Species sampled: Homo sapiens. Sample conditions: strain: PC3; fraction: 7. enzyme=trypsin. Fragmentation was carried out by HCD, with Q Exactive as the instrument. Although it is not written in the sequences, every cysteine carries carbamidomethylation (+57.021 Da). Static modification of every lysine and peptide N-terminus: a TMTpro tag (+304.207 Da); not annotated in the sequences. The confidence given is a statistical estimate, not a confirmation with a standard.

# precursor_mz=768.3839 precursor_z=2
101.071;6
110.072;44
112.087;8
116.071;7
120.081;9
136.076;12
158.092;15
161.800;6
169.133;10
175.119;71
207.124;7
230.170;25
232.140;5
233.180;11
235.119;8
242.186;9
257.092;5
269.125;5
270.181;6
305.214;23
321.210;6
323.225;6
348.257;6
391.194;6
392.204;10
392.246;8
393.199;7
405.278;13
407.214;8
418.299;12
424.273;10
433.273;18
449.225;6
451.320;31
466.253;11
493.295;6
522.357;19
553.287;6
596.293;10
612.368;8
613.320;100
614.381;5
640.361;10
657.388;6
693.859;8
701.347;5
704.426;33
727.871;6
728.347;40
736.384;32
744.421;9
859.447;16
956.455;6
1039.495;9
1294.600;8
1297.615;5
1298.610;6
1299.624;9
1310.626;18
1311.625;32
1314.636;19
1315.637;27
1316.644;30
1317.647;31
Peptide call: QM(ox)LDDFGPHR, probability 0.99
Modifications: oxidation on M2 | Formula: C60[13C]7H103N17[15N]2O20S | Error: +0.6 ppm | Share of listed intensity explained: 47% | Cleavages seen: 6 of 9 | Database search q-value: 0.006 | Observed mass: 1534.753 Da
Identified fragments: y5 at 613.320, y1 at 175.119, immonium H at 110.072, y6 at 728.347, parent-CH4SO++ at 736.384, intact tag at 305.214, b1 at 433.273, b5-CH4SO at 859.447, y1-NH3 at 158.092, a1 at 405.278, y4 at 466.253, y3-NH3 at 392.204, y5-NH3 at 596.293, y9-CH4SO at 1039.495, b4-CH4SO at 744.421, immonium F at 120.081, immonium R-NH3 at 112.087, immonium Q at 101.071, y4-NH3 at 449.225, y8 at 956.455